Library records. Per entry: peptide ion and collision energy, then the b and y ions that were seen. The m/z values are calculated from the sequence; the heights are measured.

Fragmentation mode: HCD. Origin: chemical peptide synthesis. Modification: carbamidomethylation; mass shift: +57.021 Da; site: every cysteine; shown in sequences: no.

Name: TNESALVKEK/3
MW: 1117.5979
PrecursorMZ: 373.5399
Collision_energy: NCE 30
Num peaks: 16
147.113 25 y1
202.629 1 y3++
216.098 51 b2
252.163 8 y4++
276.155 41 y2
308.705 20 y5++
344.224 20 y6++
345.140 6 b3
387.740 21 y7++
404.250 88 y3
452.261 4 y8++
503.319 100 y4
616.403 57 y5
687.440 37 y6
774.472 49 y7
903.515 3 y8

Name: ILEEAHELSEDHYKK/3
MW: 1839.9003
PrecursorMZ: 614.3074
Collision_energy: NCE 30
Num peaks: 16
147.113 9 y1
227.175 28 b2
275.208 9 y2
356.218 3 b3
438.271 3 y3
575.330 12 y4
643.312 15 y10++
678.831 14 y11++
690.357 2 y5
743.352 18 y12++
807.873 100 y13++
819.400 3 y6
864.415 72 y14++
906.432 10 y7
1019.516 10 y8
1148.558 8 y9

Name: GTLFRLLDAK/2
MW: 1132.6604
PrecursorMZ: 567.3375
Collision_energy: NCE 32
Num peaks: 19
147.113 21 y1
159.076 4 b2
218.150 76 y2
272.160 1 b3
333.177 7 y3
431.761 1 y7++
446.261 2 y4
458.766 1 b8++
488.303 5 y8++
538.827 3 y9++
559.345 2 y5
575.330 5 b5
688.414 3 b6
715.446 3 y6
801.498 9 b7
862.515 8 y7
916.525 100 b8
975.599 5 y8
987.562 16 b9

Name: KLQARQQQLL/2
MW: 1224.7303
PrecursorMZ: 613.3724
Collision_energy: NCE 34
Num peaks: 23
132.102 12 y1
242.186 17 b2
245.186 18 y2
299.195 1 b5++
363.224 5 b6++
370.245 9 b3
373.245 3 y3
427.254 27 b7++
441.282 3 b4
491.283 100 b8++
501.303 3 y4
547.825 50 b9++
549.325 1 y9++
597.383 8 b5
629.362 4 y5
725.442 10 b6
785.463 8 y6
853.500 24 b7
856.500 24 y7
981.559 13 b8
984.559 57 y8
1094.643 2 b9
1097.643 35 y9

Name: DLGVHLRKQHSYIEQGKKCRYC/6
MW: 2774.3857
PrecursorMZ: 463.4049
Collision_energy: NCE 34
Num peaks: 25
179.048 100 y1
229.118 41 b2
286.140 4 b3
324.490 1 y7+++
342.112 8 y2
349.873 1 b9+++
385.208 1 b4
393.673 17 y5++
447.885 7 y10+++
457.720 11 y6++
486.231 44 y7++
498.213 9 y3
502.239 3 y11+++
531.250 2 y12+++
550.260 28 y8++
576.936 2 y13+++
614.782 57 y9++
658.244 30 y4
671.324 35 y10++
752.049 4 y17+++
752.855 7 y11++
786.339 25 y5
796.371 9 y12++
914.434 3 y6
971.455 7 y7

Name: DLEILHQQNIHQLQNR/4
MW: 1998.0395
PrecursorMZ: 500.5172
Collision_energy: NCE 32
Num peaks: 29
175.119 10 y1
229.118 44 b2
289.162 7 y2
329.685 2 y5++
358.161 10 b3
398.215 35 y6++
417.220 18 y3
454.757 7 y7++
472.580 100 y11+++
510.275 60 y12+++
511.778 10 y8++
528.283 1 b13+++
530.305 52 y4
547.969 36 y13+++
575.807 12 y9++
590.983 77 y14+++
628.678 5 y15+++
639.837 41 y10++
658.363 75 y5
708.366 71 y11++
735.378 4 b12++
764.908 33 y12++
795.422 45 y6
821.450 1 y13++
908.506 5 y7
977.505 5 b8
1022.549 6 y8
1150.608 7 y9
1278.666 2 y10

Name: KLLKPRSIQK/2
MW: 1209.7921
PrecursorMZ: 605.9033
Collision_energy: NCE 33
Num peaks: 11
147.113 13 y1
242.186 22 b2
355.270 12 b3
485.314 17 y8++
532.851 11 b9++
541.856 42 y9++
728.441 100 y6
856.536 35 y7
936.635 12 b8
969.620 86 y8
1082.704 39 y9